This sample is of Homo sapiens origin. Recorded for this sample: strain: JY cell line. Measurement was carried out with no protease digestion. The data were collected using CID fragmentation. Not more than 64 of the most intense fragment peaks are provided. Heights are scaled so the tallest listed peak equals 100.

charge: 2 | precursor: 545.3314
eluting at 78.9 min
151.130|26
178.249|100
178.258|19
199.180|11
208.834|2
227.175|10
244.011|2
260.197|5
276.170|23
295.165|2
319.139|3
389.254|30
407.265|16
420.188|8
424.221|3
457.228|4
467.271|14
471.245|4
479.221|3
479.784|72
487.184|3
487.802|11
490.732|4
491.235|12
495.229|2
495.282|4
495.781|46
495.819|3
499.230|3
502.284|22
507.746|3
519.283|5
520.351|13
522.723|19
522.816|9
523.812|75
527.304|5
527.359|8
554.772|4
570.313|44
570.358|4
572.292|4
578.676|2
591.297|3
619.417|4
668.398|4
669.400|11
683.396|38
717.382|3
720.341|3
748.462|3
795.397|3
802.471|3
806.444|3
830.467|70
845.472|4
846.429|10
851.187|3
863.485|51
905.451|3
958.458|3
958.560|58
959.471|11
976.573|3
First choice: ILDEVIFKL [firm]
PTMs: none | Calculated monoisotopic mass: 1088.6481 Da | Error: +0.1 ppm | Share of listed intensity explained: 49% | Bonds covered: 8 of 8 | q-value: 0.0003 | From protein: IQ calmodulin-binding motif-containing protein 1 (IQCB1, Q15051) | Taxon: Homo sapiens
Peaks accounted for: 199.180: a2, 227.175: b2, 260.197: y2, 276.170: int(FK), 389.254: y3-H2O, 407.265: y3, 457.228: int(LDEV), 471.245: b4, 479.784: b8 2+, 520.351: y4, 570.313: b5, 619.417: y5, 683.396: b6, 748.462: y6, 802.471: a7, 830.467: b7, 845.472: y7-H2O, 863.485: y7, 958.560: b8, 976.573: y8